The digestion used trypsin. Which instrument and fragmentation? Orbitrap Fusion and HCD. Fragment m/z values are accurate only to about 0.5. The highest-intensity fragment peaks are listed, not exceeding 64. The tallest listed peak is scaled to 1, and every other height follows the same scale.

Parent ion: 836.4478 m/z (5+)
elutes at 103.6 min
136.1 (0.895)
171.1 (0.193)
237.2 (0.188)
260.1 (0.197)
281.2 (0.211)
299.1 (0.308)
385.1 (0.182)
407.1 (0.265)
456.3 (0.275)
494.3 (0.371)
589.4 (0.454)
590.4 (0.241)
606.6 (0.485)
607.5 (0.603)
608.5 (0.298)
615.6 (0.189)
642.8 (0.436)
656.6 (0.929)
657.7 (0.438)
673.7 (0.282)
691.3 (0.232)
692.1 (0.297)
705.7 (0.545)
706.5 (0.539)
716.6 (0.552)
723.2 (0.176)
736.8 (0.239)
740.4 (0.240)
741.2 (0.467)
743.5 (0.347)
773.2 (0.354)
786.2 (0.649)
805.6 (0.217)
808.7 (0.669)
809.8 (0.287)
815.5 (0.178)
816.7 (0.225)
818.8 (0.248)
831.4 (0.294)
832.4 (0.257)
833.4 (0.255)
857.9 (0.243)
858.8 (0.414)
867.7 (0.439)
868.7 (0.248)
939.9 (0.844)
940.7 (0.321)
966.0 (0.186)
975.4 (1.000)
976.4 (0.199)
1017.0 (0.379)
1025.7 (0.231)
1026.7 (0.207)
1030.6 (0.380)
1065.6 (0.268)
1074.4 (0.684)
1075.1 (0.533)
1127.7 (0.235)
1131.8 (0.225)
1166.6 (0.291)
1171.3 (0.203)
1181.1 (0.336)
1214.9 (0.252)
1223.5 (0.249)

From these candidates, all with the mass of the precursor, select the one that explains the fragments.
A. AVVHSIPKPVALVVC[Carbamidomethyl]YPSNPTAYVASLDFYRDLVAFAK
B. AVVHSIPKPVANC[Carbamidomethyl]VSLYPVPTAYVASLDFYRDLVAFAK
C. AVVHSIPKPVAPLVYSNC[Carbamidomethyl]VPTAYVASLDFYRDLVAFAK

It is A, AVVHSIPKPVALVVC[Carbamidomethyl]YPSNPTAYVASLDFYRDLVAFAK. Matches (b and y ions) = 24 for A, 18 for B and 18 for C.

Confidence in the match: firm, 99%
Assignments:
136.1,Y immonium
171.1,b2
407.1,b4
494.3,b5
589.4,b6-H2O
607.5,b6
608.5,b6 isotope
615.6,y10^2+
656.6,b13^2+
716.6,y19^3+
773.2,y13^2+
786.2,b15^2+
808.7,y14^2+
815.5,b8-NH3
857.9,y15^2+
867.7,b16^2+
1017.0,b19^2+
1025.7,y18^2+
1074.4,y19^2+